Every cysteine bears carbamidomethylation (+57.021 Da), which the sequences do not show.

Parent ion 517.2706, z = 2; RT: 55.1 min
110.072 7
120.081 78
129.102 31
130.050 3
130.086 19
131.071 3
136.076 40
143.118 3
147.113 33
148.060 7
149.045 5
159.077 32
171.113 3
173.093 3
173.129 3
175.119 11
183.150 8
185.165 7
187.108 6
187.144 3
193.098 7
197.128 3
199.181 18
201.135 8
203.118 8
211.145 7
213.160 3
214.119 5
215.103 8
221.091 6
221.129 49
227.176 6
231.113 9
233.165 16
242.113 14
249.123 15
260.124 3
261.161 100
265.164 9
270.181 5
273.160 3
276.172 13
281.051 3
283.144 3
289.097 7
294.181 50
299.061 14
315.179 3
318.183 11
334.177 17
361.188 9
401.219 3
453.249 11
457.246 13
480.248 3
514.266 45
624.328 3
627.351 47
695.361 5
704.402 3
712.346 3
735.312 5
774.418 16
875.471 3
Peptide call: SATFLGYFK
Est. probability: 99%
Modified residues: none
Calculated monoisotopic mass: 1032.5280 Da
Precursor mass error: -1.3 ppm
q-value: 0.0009
From protein: Gelsolin (GSN, Q3SX14)
Protein positions: 103-111
Precursor neutral mass: 1032.527 Da
Peptide ends: one end was not made by the enzyme
Order taken from the database: S1-A2
Explained peaks:
147.113  y1 +K
294.181  y2 +F
457.246  y3 +Y
514.266  y4 +G
627.351  y5 +L
774.418  y6 +F
875.471  y7 +T
159.077  b2 +SA
260.124  b3 +T
129.102  y1-18
130.086  y1-17
276.172  y2-18
249.123  y4-17^2+
242.113  b3-18
143.118  int(LG-28)
171.113  int(LG)
173.093  int(AT)
193.098  int(GY-28)
221.091  int(GY)
233.165  int(FL-28)
261.161  int(FL)
318.183  int(FLG)
334.177  int(LGY)
120.081  immonium F
136.076  immonium Y

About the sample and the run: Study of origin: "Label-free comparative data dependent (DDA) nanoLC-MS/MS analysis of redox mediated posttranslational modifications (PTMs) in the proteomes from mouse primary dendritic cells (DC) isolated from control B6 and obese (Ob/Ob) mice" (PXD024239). The sample was taken from Mus musculus. Splenic dendritic cells (Flt3-L expanded) lysed; reduced (TCEP), alkylated (iodoacetamide), digested with Lys-C, trypsin and Glu-C; C18 desalted. Easy nLC 1000, 120 min gradient, Q Exactive HF positive DDA top15 HCD; technical duplicates. The protease used was trypsin. The mass spectrometer was Q Exactive HF.